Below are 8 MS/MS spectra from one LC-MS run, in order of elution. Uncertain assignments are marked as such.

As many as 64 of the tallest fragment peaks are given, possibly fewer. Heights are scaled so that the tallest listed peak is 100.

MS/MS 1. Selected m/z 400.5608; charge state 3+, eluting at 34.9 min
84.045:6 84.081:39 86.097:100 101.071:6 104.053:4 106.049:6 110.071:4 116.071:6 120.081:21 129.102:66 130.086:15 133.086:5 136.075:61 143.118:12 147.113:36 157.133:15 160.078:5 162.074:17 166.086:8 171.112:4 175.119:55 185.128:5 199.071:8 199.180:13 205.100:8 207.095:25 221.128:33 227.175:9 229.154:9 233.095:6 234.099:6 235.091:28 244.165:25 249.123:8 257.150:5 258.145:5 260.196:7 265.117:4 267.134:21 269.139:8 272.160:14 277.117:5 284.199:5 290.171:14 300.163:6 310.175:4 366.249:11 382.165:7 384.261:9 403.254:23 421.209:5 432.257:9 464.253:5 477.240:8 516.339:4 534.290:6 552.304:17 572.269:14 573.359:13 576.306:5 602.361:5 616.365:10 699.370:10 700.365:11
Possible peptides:
1. AKYTYGILE(+14.02)K | probable, 90%
Monoisotopic mass: 1198.6598 Da
Precursor error: +0.7 ppm
Intensity explained: 42%
Bonds covered: 6 of 9
Order not fixed by the main ion series: A1-T4
Annotation:
| m/z | ion |
|---|---|
| 147.11 | y1 |
| 290.17 | y2 |
| 403.25 | y3 |
| 516.34 | y4 |
| 573.36 | y5 |
| 464.25 | b4 |
| 129.10 | y1-H2O |
| 130.09 | y1-NH3 |
| 272.16 | y2-H2O |
| 284.20 | internal GIL |
| 84.08 | imm(K-NH3) |
| 86.10 | imm(L/I) |
| 136.08 | imm(Y) |

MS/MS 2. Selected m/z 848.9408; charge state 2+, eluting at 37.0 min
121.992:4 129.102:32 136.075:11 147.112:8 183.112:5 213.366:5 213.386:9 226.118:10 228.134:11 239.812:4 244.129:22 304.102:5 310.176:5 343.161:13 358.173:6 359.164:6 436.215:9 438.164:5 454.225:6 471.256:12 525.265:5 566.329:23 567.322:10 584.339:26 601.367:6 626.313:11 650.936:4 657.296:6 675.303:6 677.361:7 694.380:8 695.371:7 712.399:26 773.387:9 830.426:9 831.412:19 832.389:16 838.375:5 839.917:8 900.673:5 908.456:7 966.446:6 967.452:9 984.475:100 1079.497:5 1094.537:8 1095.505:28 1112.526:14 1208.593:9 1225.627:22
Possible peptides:
1. LNDKIQPNFTNTYK at M+1 | confident, 99%
Monoisotopic mass: 1694.8628 Da
Intensity explained: 73%
Bonds covered: 10 of 13
Order not fixed by the main ion series: L1-N2, P7-N8, N11-T12
Annotation:
| m/z | ion |
|---|---|
| 147.11 | y1 |
| 310.18 | y2 |
| 525.27 | y4 |
| 626.31 | y5 |
| 773.39 | y6 |
| 984.48 | y8 |
| 1112.53 | y9 |
| 1225.63 | y10 |
| 677.36 | y11^2 |
| 228.13 | b2 |
| 343.16 | b3 |
| 471.26 | b4 |
| 584.34 | b5 |
| 712.40 | b6 |
| 129.10 | y1-H2O |
| 967.45 | y8-NH3 |
| 1095.51 | y9-NH3 |
| 1208.59 | y10-NH3 |
| 454.23 | b4-NH3 |
| 566.33 | b5-H2O |
| 694.38 | b6-H2O |
| 695.37 | b6-NH3 |
| 839.92 | prec-NH3^2 |
| 226.12 | internal QP |
| 244.13 | internal DK |
| 358.17 | internal NDK |
| 136.08 | imm(Y) |

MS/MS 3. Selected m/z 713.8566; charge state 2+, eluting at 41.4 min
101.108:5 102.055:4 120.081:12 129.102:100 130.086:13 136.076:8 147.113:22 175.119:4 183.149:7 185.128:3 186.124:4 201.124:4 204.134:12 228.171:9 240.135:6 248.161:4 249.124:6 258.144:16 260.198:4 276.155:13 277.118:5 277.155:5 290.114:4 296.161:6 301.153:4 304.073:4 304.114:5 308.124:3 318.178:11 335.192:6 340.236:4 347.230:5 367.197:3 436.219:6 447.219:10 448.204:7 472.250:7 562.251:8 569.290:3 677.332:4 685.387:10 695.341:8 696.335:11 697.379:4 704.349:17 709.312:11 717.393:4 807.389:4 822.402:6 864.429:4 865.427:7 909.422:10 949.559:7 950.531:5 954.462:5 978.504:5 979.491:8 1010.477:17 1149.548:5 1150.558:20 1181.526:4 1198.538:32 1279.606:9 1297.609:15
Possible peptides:
1. KVGMTSIFDENGK at M+1 | confident, 99%
Monoisotopic mass: 1424.6970 Da
Intensity explained: 60%
Bonds covered: 11 of 12
Order not fixed by the main ion series: G3-M4
Annotation:
| m/z | ion |
|---|---|
| 147.11 | y1 |
| 204.13 | y2 |
| 318.18 | y3 |
| 447.22 | y4 |
| 562.25 | y5 |
| 709.31 | y6 |
| 822.40 | y7 |
| 909.42 | y8 |
| 1010.48 | y9 |
| 1198.54 | y11 |
| 1297.61 | y12 |
| 228.17 | b2 |
| 717.39 | b7 |
| 979.49 | b9 |
| 1279.61 | b12 |
| 129.10 | y1-H2O |
| 130.09 | y1-NH3 |
| 186.12 | y2-H2O |
| 301.15 | y3-NH3 |
| 1181.53 | y11-NH3 |
| 101.11 | a1 |
| 704.35 | prec-H2O^2 |
| 201.12 | internal SI |
| 290.11 | internal GMT |
| 102.06 | imm(E) |
| 120.08 | imm(F) |

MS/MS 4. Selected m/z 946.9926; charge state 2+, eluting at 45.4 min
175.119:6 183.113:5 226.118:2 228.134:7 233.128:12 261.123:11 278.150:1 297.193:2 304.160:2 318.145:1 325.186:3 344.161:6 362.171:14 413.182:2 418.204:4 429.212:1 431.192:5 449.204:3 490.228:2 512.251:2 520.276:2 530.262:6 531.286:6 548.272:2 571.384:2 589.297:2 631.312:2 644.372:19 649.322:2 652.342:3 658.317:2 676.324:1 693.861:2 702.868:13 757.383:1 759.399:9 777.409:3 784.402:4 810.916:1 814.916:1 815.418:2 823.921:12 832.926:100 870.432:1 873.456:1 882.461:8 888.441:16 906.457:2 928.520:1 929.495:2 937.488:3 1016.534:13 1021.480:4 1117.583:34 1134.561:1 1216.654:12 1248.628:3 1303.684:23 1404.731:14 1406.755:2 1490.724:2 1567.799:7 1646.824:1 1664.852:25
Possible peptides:
1. GAVPYTSVTKEDILNER at M+1 | confident, 99%
Monoisotopic mass: 1890.9687 Da
Intensity explained: 87%
Bonds covered: 15 of 16
Order not fixed by the main ion series: G1-A2
Annotation:
| m/z | ion |
|---|---|
| 175.12 | y1 |
| 304.16 | y2 |
| 418.20 | y3 |
| 531.29 | y4 |
| 644.37 | y5 |
| 759.40 | y6 |
| 888.44 | y7 |
| 1016.53 | y8 |
| 1117.58 | y9 |
| 1216.65 | y10 |
| 1303.68 | y11 |
| 652.34 | y11^2 |
| 1404.73 | y12 |
| 702.87 | y12^2 |
| 1567.80 | y13 |
| 784.40 | y13^2 |
| 1664.85 | y14 |
| 832.93 | y14^2 |
| 882.46 | y15^2 |
| 228.13 | b3 |
| 325.19 | b4 |
| 589.30 | b6 |
| 676.32 | b7 |
| 870.43 | y7-H2O |
| 693.86 | y12-H2O^2 |
| 1646.82 | y14-H2O |
| 823.92 | y14-H2O^2 |
| 873.46 | y15-H2O^2 |
| 658.32 | b7-H2O |
| 757.38 | b8-H2O |
| 297.19 | a4 |
| 937.49 | prec-H2O^2 |
| 233.13 | internal PY-CO |
| 261.12 | internal PY |
| 344.16 | internal PYT-H2O |
| 362.17 | internal PYT |
| 449.20 | internal PYTS |
| 548.27 | internal PYTSV |
| 649.32 | internal PYTSVT |

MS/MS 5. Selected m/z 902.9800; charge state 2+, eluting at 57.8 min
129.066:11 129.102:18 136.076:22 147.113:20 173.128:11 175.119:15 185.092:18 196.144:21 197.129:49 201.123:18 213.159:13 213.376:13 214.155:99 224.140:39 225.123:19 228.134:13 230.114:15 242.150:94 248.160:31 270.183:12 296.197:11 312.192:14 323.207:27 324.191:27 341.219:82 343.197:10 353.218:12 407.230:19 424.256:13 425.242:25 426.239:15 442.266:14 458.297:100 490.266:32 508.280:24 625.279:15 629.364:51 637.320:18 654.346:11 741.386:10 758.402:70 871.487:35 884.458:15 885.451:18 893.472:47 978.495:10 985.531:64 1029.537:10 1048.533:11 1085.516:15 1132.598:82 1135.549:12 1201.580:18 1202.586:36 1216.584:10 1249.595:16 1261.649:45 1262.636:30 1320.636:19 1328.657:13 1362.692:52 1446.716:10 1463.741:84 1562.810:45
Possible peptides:
1. QLVTTEFNIEGNPITK at M+1 | confident, 99%
Monoisotopic mass: 1802.9414 Da
Intensity explained: 70%
Bonds covered: 12 of 15
Order not fixed by the main ion series: Q1-L2, G11-N12, P13-I14
Annotation:
| m/z | ion |
|---|---|
| 147.11 | y1 |
| 248.16 | y2 |
| 458.30 | y4 |
| 629.36 | y6 |
| 758.40 | y7 |
| 871.49 | y8 |
| 985.53 | y9 |
| 1132.60 | y10 |
| 1261.65 | y11 |
| 1362.69 | y12 |
| 1463.74 | y13 |
| 1562.81 | y14 |
| 242.15 | b2 |
| 341.22 | b3 |
| 442.27 | b4 |
| 129.10 | y1-H2O |
| 1446.72 | y13-NH3 |
| 224.14 | b2-H2O |
| 225.12 | b2-NH3 |
| 323.21 | b3-H2O |
| 324.19 | b3-NH3 |
| 424.26 | b4-H2O |
| 425.24 | b4-NH3 |
| 654.35 | b6-H2O |
| 1328.66 | b12-H2O |
| 214.16 | a2 |
| 893.47 | prec-H2O^2 |
| 173.13 | internal VT-CO |
| 201.12 | internal VT |
| 213.16 | internal LV |
| 228.13 | internal NI |
| 312.19 | internal PIT |

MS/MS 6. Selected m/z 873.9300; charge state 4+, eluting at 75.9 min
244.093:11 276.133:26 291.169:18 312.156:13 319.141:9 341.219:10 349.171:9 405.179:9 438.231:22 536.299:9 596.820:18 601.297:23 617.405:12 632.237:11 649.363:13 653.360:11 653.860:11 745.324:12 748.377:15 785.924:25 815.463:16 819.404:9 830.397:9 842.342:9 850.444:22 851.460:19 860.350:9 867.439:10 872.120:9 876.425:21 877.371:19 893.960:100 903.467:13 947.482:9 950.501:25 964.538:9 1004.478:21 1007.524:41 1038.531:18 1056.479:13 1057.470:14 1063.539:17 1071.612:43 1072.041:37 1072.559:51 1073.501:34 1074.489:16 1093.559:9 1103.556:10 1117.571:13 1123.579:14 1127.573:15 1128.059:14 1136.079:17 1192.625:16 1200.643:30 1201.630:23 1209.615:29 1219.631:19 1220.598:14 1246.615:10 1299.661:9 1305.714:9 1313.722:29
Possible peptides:
1. GNFSNELDPVFQENLSETRPIVGAGAFYFGSK at M+2 | confident, 98%
Monoisotopic mass: 3489.6841 Da
Intensity explained: 55%
Bonds covered: 18 of 31
Order not fixed by the main ion series: G1-F3, S4-D8, P9-V10, T18-I21, G23-A24, G30-K32
Annotation:
| m/z | ion |
|---|---|
| 291.17 | y3 |
| 438.23 | y4 |
| 601.30 | y5 |
| 748.38 | y6 |
| 819.40 | y7 |
| 876.43 | y8 |
| 1004.48 | y10 |
| 1103.56 | y11 |
| 785.92 | y15^2 |
| 850.44 | y16^2 |
| 893.96 | y17^2 |
| 950.50 | y18^2 |
| 1007.52 | y19^2 |
| 1072.04 | y20^2 |
| 1136.08 | y21^2 |
| 1209.62 | y22^2 |
| 872.12 | y24^3 |
| 319.14 | b3 |
| 877.37 | b8 |
| 1073.50 | b10 |
| 1063.54 | y20-NH3^2 |
| 1127.57 | y21-NH3^2 |
| 632.24 | b6-NH3 |
| 745.32 | b7-NH3 |
| 860.35 | b8-NH3 |
| 1056.48 | b10-NH3 |
| 244.09 | internal NE |
| 276.13 | internal FQ |
| 312.16 | internal DPV |
| 341.22 | internal IVGA |
| 405.18 | internal FQE |

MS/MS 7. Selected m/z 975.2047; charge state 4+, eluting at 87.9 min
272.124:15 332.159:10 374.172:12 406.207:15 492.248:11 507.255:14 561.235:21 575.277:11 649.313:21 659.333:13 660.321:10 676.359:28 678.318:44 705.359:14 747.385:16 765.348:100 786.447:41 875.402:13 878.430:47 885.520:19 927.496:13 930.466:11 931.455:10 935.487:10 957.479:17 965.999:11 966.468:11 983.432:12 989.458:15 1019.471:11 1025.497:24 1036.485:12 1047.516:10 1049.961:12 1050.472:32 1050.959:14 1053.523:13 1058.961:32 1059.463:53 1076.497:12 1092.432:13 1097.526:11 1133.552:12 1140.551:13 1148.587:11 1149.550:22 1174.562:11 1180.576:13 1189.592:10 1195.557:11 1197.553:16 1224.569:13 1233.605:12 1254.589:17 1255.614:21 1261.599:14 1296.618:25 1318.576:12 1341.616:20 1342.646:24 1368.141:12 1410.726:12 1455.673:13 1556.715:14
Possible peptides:
1. GLSSFSGSNQALFIVDGVPFSN(+0.98)DTNSGGDFLSGNTGSSR at M+1 | possible, 50%
2. GLSSFSGSNQALFIVDGVPFSNDTNSGGDFLSGNTGSSR at M+2 | unlikely, 20%
3. GLSSFSGSNQALFIVDGVPFSNDTN(+0.98)SGGDFLSGNTGSSR at M+1 | unlikely, 20%
The extra dalton could be deamidation or an isotope peak.
Annotation, taking the likeliest candidate:
| m/z | ion |
|---|---|
| 406.21 | y4 |
| 507.26 | y5 |
| 678.32 | y7 |
| 765.35 | y8 |
| 878.43 | y9 |
| 1025.50 | y10 |
| 1140.55 | y11 |
| 1197.55 | y12 |
| 1254.59 | y13 |
| 1341.62 | y14 |
| 1455.67 | y15 |
| 1556.72 | y16 |
| 1059.46 | y21^2 |
| 492.25 | b5 |
| 1036.49 | b11 |
| 1149.55 | b12 |
| 1296.62 | b13 |
| 332.16 | y3-NH3 |
| 660.32 | y7-H2O |
| 374.17 | y8-H2O^2 |
| 1050.47 | y21-H2O^2 |
| 1050.96 | y21-NH3^2 |
| 272.12 | internal VDG |

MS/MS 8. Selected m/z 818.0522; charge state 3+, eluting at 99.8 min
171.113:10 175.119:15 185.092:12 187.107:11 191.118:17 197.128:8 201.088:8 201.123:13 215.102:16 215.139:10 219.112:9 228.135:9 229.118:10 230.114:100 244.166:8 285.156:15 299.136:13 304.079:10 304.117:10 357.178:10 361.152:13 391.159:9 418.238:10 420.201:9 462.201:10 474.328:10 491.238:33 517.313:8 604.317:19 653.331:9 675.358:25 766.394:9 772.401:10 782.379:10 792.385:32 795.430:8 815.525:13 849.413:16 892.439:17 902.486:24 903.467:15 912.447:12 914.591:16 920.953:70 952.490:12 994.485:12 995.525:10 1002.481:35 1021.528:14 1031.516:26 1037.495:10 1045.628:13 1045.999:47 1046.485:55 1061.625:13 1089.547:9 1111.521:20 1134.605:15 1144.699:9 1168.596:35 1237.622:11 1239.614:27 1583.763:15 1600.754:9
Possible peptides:
1. TGAMSYGSISQEAHENLAIAMNR at M+1 | confident, 99%
Monoisotopic mass: 2450.1318 Da
Intensity explained: 56%
Bonds covered: 15 of 22
Order not fixed by the main ion series: T1-A3, S8-I9, S10-E12, N16-L17, M21-N22
Annotation:
| m/z | ion |
|---|---|
| 175.12 | y1 |
| 420.20 | y3 |
| 491.24 | y4 |
| 604.32 | y5 |
| 675.36 | y6 |
| 902.49 | y8 |
| 1031.52 | y9 |
| 1168.60 | y10 |
| 1239.61 | y11 |
| 1583.76 | y14 |
| 792.39 | y14^2 |
| 892.44 | y16^2 |
| 920.95 | y17^2 |
| 1002.48 | y18^2 |
| 1046.00 | y19^2 |
| 1111.52 | y20^2 |
| 230.11 | b3 |
| 361.15 | b4 |
| 912.45 | y17-NH3^2 |
| 1037.50 | y19-NH3^2 |
| 201.09 | internal EA |
| 201.12 | internal SI |
| 228.14 | internal NL |
| 357.18 | internal ENL |

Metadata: The sample originates from Maribacter sp. MAR_2009_72. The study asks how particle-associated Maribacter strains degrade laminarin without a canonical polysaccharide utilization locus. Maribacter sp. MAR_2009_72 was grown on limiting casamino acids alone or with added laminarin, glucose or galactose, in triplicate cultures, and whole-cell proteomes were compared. Peptides were produced with trypsin as the protease. Note that the data were acquired on Q Exactive HF with HCD fragmentation.